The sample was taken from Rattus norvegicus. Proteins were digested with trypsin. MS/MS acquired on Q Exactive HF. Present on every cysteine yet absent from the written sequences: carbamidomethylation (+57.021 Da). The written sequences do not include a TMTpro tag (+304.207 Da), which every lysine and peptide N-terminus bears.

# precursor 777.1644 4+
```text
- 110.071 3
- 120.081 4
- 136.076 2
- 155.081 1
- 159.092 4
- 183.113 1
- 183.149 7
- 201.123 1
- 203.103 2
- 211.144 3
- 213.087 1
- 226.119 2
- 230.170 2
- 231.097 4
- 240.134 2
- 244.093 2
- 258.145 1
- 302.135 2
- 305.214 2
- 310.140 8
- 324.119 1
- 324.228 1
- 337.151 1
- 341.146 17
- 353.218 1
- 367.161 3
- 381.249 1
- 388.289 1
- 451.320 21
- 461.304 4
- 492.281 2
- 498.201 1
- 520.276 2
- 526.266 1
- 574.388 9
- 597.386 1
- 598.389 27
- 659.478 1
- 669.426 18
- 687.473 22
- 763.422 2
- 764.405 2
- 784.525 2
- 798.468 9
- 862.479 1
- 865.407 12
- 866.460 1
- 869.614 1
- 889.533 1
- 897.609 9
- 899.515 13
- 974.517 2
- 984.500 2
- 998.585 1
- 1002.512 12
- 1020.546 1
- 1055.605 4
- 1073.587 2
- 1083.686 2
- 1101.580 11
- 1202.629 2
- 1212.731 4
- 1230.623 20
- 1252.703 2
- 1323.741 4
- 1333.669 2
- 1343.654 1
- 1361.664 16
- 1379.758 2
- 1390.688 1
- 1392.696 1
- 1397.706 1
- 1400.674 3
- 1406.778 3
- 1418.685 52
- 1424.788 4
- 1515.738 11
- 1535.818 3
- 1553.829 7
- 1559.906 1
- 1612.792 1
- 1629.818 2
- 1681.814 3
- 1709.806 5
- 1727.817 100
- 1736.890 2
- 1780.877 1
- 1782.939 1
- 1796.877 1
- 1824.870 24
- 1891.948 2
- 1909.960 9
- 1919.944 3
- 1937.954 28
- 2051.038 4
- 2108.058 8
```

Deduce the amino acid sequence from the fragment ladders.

The precursor appears at m/z 777.1644 with charge 4+; its neutral mass is 3104.628 Da.

Series: y; read from: C-terminus; start: water plus a proton (19.018):
y1 451.320: +432.302 = K(+304.21)
y2 598.389: +147.069 = F
y3 669.426: +71.037 = A
y4 798.468: +129.042 = E
y5 899.515: +101.047 = T
y6 998.585: +99.070 = V
y7 1055.605: +57.020 = G
Last y ion to MH+: 2050.03 = an unread stretch

b ions, from the N-terminus, starting at a proton (1.007):
b(n) 764.405: +763.398 = an unread stretch
b(n) 1002.512: +238.107 = a gap that fits H + T (order open)
b(n) 1101.580: +99.068 = V
b(n) 1230.623: +129.043 = E
b(n) 1361.664: +131.041 = M
b(n) 1418.685: +57.021 = G
b(n) 1515.738: +97.053 = P
b(n) 1612.792: +97.054 = P
b(n) 1727.817: +115.025 = D
b(n) 1824.870: +97.053 = P
b(n) 1937.954: +113.084 = L/I
b(n) 2051.038: +113.084 = L/I
b(n) 2108.058: +57.020 = G

These steps get as far as {763.398}{238.107}VEMGPPDPLLGVTEAFK, leaving the gaps open. Read L as L or I.

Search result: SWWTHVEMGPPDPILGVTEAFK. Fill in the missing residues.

[TMTpro]-SWW weighs 763.398, for the gap of 763.398.
TH weighs 238.107, for the gap of 238.107.
Its calculated mass is 3104.629 Da, and the precursor gives 3104.628.

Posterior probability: 99%
Fragment annotation: 110.071 [Imm-H]; 120.081 [Imm-F]; 155.081 [int. GP]; 159.092 [Imm-W]; 183.113 [int. VT-H2O]; 183.149 [int. PI-CO]; 201.123 [int. VT]; 203.103 [int. TE-CO]; 211.144 [int. PI]; 213.087 [int. PD]; 231.097 [int. TE]; 240.134 [int. GVT-H2O]; 258.145 [int. GVT]; 302.135 [int. TEA]; 305.214 [tag ion]; 310.140 [int. PPD]; 324.228 [int. PIL]; 367.161 [int. GPPD]; 381.249 [int. PILG]; 451.320 [y1+]; 520.276 [int. PPDPI]; 598.389 [y2+]; 669.426 [y3+]; 764.405 [b3+]; 798.468 [y4+]; 899.515 [y5+]; 974.517 [a5+]; 984.500 [b5-H2O+]; 998.585 [y6+]; 1002.512 [b5+]; 1055.605 [y7+]; 1073.587 [a6+]; 1101.580 [b6+]; 1202.629 [a7+]; 1230.623 [b7+]; 1333.669 [a8+]; 1343.654 [b8-H2O+]; 1361.664 [b8+]; 1390.688 [a9+]; 1400.674 [b9-H2O+]; 1418.685 [b9+]; 1515.738 [b10+]; 1612.792 [b11+]; 1709.806 [b12-H2O+]; 1727.817 [b12+]; 1796.877 [a13+]; 1824.870 [b13+]; 1909.960 [a14+]; 1919.944 [b14-H2O+]; 1937.954 [b14+]; 2051.038 [b15+]; 2108.058 [b16+]